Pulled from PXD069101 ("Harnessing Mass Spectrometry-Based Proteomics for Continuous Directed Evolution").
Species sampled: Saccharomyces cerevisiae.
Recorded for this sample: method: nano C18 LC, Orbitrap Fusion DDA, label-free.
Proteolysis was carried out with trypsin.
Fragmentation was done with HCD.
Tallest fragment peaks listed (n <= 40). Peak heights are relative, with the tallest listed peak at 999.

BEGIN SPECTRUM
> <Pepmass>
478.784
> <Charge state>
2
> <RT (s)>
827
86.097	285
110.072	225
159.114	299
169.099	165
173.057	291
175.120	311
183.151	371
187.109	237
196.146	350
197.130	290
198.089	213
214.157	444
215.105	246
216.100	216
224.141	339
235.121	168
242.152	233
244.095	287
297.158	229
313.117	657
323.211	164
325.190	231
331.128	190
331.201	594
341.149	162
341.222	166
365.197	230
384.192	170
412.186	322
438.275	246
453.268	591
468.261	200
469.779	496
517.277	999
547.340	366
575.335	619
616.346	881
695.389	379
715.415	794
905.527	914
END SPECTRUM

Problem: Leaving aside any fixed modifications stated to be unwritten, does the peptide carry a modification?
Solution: Modifications to report: none.

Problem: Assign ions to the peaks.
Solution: y1 +R 175.120, y5 517.277, y6 +V 616.346, y7 +V 715.415, b2 +QL 242.152, b3 +V 341.222, b2-H2O 224.141, b3-H2O 323.211, a2 214.157, parent-H2O++ 469.779, immonium L/I 86.097

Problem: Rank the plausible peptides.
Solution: {"QLVVGGLDR": "confident"}

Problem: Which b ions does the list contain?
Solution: b2 and b3.